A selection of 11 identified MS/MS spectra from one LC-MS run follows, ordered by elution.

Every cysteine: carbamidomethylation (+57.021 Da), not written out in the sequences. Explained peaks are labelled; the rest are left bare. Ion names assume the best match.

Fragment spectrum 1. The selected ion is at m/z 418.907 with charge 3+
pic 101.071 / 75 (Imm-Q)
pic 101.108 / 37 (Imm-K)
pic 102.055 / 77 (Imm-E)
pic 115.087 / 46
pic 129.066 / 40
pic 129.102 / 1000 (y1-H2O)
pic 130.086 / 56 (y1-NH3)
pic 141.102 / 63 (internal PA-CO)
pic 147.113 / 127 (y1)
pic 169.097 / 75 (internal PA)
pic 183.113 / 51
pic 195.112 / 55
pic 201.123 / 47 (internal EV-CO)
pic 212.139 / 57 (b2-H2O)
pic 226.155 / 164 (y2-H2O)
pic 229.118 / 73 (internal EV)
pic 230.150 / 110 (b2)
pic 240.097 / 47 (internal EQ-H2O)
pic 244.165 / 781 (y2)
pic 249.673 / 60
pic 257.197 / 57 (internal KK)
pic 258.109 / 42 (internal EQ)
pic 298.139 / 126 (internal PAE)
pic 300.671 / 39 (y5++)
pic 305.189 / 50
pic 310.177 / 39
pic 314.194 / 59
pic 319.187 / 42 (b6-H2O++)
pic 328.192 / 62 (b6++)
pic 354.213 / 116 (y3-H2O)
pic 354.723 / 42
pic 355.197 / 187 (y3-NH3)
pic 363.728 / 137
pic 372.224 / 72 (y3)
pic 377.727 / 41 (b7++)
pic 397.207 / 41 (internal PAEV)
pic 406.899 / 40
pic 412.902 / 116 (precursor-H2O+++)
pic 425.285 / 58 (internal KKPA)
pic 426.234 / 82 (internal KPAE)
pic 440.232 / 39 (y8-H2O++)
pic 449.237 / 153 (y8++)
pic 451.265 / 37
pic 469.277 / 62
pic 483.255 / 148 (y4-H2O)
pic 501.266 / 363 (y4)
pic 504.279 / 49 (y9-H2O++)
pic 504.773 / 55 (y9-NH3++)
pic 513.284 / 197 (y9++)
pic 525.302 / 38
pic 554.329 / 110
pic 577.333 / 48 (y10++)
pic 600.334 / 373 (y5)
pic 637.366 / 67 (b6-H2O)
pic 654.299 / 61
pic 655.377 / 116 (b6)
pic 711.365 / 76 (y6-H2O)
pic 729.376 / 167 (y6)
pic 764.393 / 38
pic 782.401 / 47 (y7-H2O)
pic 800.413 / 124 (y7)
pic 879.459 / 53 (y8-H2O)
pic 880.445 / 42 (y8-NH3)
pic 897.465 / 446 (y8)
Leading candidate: TKKPAEVEQPK (high, 99%)

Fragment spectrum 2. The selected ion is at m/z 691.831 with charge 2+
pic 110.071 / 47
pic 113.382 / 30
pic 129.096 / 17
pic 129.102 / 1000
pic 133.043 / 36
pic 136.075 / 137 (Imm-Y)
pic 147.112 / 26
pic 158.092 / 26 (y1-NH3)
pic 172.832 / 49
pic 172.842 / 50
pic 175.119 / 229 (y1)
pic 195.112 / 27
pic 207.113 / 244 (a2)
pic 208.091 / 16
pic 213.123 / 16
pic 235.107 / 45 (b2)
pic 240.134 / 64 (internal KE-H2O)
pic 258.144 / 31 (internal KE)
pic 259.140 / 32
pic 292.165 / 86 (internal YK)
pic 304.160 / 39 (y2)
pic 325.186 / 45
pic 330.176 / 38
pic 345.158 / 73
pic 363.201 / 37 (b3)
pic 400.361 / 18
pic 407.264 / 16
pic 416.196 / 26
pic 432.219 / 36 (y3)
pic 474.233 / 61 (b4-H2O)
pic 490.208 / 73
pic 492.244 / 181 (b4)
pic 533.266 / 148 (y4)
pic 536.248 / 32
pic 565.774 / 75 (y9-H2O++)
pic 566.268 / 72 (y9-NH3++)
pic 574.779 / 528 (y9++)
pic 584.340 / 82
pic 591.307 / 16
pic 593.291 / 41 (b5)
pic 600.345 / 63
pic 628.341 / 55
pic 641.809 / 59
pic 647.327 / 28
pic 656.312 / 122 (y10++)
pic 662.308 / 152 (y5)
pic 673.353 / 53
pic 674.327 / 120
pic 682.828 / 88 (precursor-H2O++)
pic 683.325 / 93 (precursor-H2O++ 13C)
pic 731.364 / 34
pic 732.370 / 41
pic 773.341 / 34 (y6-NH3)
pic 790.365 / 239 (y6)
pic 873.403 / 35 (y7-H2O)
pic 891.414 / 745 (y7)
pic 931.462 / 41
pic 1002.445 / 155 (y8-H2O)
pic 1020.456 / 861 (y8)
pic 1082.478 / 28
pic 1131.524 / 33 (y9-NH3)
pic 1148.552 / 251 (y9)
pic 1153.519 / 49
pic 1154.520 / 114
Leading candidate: AYKETQETQER (high, 99%)

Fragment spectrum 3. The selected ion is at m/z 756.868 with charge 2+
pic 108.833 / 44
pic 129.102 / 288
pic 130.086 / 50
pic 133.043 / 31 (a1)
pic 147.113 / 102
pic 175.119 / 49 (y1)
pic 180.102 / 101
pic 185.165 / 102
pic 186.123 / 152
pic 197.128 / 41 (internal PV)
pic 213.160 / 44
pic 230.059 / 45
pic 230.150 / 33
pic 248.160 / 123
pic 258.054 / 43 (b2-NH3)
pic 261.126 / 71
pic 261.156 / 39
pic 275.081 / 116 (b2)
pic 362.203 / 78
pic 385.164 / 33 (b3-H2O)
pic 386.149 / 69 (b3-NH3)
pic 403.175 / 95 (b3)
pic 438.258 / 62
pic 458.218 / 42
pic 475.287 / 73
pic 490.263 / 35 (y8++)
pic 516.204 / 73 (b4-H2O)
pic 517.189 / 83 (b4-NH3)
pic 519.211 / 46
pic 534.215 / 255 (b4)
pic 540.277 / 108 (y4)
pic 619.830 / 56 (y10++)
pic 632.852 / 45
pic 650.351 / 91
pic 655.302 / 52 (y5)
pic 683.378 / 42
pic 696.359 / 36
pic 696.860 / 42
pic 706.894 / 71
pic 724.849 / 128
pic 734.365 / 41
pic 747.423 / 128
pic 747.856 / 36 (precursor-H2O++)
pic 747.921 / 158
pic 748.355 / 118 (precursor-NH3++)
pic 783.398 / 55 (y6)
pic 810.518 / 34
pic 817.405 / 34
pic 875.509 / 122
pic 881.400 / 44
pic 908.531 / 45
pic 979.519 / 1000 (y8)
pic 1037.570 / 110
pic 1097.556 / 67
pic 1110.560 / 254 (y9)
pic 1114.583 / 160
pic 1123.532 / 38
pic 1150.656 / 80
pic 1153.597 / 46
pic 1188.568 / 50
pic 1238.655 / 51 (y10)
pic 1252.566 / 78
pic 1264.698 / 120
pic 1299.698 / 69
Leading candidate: CNKMPVKDTTYR (high, 99%)
Probably mixed in: VLGKPRQEELNTK, charge 2, m/z 756.43; its peaks: 147.113 y1, 213.160 b2, 248.160 y2, 362.203 y3, 475.287 y4, 908.531 b8, 1037.570 b9, 1114.583 y9, 1150.656 b10, 1264.698 b11, 1299.698 y11

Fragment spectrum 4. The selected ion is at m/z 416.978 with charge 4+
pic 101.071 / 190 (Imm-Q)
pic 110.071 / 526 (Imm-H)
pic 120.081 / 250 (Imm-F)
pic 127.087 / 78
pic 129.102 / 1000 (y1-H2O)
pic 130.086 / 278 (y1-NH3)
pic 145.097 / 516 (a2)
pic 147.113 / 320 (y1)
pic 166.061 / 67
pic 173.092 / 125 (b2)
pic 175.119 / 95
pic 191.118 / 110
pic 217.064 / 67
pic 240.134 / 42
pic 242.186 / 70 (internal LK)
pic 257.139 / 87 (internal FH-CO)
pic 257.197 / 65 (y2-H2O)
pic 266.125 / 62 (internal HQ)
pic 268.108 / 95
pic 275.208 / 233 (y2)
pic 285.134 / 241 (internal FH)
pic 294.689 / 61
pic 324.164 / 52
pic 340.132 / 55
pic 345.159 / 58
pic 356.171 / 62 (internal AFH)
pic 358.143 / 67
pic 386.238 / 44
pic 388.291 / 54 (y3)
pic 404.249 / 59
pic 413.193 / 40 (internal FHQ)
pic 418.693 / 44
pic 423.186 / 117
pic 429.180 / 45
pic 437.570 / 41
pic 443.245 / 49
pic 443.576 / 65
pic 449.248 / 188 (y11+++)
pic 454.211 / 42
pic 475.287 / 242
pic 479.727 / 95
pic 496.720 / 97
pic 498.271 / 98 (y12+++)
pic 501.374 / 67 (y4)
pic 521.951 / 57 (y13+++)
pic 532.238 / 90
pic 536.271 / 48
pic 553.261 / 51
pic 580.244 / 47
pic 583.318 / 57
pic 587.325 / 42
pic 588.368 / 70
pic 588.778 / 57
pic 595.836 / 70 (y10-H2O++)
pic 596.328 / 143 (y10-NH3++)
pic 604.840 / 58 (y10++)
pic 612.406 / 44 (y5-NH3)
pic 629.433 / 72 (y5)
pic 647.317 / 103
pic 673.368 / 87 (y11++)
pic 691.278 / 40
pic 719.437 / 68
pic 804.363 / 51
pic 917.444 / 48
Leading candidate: TAFHQEQGHQLLKK (high, 99%)

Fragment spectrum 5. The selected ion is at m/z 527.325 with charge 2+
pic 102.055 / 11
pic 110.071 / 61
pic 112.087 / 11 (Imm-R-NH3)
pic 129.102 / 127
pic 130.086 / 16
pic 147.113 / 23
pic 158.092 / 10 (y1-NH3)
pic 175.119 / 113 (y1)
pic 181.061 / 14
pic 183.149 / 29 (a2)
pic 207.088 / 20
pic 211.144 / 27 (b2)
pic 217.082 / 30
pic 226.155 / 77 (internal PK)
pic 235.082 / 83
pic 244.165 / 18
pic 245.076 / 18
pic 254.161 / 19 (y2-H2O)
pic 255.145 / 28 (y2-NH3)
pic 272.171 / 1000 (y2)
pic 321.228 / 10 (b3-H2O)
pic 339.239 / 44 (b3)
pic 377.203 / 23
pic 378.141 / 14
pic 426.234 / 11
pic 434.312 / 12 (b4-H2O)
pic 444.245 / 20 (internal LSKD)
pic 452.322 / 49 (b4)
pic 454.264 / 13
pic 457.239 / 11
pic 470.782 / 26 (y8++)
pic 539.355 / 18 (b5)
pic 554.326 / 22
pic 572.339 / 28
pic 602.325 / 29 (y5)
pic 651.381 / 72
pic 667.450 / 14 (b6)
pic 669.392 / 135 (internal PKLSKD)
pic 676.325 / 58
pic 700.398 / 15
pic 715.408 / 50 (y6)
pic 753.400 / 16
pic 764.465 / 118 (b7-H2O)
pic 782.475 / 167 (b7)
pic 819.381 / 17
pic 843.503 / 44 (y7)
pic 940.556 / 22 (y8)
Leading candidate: IPKLSKDPR (high, 99%)

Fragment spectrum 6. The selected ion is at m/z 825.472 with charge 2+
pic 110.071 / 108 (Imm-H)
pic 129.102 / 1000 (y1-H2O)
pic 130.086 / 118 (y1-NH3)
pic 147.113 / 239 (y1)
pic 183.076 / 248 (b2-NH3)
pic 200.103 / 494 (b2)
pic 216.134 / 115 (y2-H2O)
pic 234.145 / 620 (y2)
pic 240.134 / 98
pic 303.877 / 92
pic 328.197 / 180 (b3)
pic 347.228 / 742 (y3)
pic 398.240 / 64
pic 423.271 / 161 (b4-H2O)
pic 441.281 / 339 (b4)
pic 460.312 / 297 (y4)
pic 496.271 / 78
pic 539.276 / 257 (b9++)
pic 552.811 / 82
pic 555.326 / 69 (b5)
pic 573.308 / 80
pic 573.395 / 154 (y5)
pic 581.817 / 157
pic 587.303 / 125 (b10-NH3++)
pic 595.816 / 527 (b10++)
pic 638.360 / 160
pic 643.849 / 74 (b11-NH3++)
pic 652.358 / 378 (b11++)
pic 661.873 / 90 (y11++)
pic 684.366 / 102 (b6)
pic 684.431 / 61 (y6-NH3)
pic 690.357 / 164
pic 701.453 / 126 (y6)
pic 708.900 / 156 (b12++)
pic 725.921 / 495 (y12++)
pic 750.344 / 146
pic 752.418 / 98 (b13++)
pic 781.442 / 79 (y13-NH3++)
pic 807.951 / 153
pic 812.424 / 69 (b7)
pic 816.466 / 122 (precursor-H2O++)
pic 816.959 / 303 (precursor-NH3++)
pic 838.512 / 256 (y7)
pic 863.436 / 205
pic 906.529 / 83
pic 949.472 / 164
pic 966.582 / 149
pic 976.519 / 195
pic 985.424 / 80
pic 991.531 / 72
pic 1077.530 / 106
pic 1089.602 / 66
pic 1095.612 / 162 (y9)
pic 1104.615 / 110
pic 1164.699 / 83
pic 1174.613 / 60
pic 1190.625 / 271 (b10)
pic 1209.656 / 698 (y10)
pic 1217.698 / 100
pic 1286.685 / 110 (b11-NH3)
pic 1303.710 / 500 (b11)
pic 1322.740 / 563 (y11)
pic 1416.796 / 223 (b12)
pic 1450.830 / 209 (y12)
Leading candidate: AQKLNEQHQLILSK (high, 99%)

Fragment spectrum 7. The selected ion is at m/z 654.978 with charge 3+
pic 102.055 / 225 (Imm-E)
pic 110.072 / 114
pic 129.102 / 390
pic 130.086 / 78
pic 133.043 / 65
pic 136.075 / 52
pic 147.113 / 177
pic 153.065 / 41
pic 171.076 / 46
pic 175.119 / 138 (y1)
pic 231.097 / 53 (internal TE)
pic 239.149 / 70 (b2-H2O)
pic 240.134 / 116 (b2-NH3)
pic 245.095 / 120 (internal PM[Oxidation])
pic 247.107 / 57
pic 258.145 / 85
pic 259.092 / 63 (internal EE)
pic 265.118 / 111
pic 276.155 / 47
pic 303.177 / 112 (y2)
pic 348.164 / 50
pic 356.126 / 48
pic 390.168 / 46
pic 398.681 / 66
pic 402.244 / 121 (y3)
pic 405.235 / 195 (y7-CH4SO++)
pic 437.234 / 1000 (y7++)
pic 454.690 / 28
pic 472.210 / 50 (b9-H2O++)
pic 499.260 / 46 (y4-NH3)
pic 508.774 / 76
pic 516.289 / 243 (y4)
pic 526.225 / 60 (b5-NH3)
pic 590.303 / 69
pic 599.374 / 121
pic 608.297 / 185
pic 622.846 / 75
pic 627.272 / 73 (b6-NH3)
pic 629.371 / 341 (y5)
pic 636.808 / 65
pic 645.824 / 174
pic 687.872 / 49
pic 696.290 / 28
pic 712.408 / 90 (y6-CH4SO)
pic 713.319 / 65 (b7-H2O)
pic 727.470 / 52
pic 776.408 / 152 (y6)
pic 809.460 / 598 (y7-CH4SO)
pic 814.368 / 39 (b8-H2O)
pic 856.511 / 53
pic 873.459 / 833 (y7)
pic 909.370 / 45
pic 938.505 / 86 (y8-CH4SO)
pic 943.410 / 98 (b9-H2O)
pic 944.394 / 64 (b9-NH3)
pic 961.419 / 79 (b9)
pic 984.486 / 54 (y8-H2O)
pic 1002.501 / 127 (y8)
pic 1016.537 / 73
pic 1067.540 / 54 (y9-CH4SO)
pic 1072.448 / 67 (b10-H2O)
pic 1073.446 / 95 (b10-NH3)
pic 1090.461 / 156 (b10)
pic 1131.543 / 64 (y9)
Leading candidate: QKNGDTSTEEPM[Oxidation]LNVQR (high, 99%)

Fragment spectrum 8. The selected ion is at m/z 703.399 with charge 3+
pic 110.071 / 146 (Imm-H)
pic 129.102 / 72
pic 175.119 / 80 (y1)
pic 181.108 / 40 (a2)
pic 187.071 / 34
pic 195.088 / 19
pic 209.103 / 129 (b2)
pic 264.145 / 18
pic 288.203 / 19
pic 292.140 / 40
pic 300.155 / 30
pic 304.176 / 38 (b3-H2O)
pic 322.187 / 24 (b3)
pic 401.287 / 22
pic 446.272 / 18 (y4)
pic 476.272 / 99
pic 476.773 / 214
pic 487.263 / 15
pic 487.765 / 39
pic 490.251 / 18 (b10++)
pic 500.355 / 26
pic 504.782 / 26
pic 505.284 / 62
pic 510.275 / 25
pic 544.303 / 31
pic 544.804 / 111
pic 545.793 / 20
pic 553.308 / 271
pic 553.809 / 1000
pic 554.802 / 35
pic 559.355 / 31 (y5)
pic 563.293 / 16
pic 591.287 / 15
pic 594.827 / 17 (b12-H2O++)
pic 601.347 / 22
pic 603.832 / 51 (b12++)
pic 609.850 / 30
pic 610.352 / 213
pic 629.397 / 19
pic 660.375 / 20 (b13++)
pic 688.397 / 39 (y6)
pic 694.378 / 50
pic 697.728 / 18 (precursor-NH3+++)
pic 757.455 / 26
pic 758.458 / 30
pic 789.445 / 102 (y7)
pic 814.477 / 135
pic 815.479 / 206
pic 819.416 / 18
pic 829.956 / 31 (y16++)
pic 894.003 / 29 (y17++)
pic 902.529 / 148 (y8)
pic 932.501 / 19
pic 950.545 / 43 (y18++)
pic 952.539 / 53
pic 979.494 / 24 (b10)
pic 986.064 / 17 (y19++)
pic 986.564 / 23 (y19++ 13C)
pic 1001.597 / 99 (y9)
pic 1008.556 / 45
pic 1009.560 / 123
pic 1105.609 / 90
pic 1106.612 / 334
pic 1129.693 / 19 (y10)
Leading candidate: HALKGAGTNEKVLTEIIASR (high, 99%)

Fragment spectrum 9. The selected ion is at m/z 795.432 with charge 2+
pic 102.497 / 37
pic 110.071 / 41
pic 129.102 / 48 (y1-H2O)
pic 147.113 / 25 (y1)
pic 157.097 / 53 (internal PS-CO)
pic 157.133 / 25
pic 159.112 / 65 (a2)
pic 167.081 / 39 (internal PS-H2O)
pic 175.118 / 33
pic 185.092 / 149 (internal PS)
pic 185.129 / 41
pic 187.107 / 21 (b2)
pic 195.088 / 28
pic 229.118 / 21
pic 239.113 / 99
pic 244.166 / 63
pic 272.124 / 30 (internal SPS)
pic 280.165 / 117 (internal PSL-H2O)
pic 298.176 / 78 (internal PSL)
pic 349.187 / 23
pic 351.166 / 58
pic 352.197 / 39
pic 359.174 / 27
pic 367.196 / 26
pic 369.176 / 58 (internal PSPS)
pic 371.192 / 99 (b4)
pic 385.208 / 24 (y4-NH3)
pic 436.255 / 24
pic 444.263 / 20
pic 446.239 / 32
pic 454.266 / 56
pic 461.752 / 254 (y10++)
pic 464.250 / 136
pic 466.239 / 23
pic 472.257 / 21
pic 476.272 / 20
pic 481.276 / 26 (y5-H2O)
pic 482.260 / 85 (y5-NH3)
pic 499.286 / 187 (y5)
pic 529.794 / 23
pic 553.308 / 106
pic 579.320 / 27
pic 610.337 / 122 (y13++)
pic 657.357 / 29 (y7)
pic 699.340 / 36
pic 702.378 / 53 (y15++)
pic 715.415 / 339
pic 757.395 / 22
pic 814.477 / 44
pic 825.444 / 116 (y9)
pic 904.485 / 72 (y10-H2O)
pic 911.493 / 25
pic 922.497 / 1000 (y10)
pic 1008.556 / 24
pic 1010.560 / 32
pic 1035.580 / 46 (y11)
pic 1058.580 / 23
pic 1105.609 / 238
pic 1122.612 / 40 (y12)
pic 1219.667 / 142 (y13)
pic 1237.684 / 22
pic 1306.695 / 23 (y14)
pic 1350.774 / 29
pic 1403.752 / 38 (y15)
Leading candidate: SVPSPSLPPAGTPPGTK (high, 99%)

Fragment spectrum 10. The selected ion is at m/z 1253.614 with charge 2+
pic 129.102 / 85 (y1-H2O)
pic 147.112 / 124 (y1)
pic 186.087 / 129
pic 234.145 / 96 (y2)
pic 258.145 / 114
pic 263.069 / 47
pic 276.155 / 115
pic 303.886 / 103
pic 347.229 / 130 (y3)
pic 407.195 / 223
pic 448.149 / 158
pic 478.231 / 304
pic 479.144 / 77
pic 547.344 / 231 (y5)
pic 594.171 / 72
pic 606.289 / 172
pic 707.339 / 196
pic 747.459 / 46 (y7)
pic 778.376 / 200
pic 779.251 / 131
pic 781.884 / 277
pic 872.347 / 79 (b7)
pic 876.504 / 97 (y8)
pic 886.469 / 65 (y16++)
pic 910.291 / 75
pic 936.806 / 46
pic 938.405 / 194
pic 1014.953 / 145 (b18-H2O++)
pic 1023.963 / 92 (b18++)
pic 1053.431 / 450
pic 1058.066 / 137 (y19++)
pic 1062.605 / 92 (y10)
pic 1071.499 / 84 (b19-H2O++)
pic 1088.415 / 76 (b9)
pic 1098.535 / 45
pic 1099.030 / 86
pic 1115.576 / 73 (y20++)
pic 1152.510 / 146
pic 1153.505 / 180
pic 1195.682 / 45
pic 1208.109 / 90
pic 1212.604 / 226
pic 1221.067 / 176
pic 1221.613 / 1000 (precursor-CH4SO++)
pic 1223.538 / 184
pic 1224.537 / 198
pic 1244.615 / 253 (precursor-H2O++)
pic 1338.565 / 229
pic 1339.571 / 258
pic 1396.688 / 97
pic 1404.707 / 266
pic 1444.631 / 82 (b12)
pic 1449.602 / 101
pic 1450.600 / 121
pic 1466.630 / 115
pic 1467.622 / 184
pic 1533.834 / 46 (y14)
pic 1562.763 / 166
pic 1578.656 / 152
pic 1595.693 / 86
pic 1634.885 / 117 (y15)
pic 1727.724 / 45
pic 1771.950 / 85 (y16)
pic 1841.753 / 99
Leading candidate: M[Oxidation]EDTLEHTDKEVSVETVSILSK (high, 99%)
Probably mixed in: NADM[Oxidation]SEDMQQDAVDCATQAMEK, charge 2, m/z 1252.49; its peaks: 186.087 b2, 276.155 y2, 407.195 y3, 448.149 b4, 478.231 y4, 606.289 y5, 707.339 y6, 778.376 y7, 779.251 b7, 910.291 b8, 938.405 y8, 1053.431 y9, 1152.510 y10, 1223.538 y11, 1338.565 y12, 1466.630 y13

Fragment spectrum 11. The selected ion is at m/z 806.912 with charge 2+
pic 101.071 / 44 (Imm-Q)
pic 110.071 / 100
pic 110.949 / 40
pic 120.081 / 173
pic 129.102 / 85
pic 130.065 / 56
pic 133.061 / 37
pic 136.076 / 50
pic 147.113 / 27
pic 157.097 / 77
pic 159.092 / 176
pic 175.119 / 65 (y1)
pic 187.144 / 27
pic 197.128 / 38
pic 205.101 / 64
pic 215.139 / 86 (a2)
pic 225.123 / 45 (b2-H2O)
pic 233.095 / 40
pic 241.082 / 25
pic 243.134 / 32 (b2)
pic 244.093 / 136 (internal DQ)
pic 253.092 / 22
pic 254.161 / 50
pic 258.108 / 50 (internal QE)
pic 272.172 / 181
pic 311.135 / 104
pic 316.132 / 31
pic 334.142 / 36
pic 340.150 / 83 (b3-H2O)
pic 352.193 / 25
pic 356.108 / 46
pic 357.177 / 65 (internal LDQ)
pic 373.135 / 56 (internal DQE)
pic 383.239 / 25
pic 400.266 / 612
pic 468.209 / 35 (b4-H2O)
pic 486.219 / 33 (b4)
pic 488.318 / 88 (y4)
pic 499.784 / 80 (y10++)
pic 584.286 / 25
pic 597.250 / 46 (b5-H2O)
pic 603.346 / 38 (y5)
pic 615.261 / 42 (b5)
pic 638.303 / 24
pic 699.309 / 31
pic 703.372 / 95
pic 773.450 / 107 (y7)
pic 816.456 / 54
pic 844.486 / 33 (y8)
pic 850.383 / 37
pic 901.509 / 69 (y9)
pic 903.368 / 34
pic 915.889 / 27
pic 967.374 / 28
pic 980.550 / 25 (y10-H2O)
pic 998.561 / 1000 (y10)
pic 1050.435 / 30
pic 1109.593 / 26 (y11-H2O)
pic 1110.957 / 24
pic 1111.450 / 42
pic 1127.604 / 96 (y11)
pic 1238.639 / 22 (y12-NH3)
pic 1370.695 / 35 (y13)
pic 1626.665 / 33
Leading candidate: ELDQEPGAGLDSLIR (high, 99%)

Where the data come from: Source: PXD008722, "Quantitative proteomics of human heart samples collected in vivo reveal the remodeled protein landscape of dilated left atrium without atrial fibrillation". Species of origin: Homo sapiens. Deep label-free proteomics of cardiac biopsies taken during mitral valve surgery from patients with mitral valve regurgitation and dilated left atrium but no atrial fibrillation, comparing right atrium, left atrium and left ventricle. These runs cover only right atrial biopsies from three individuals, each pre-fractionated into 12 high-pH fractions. Proteolytic enzyme: trypsin. Fragmentation was carried out by HCD, with Q Exactive as the instrument.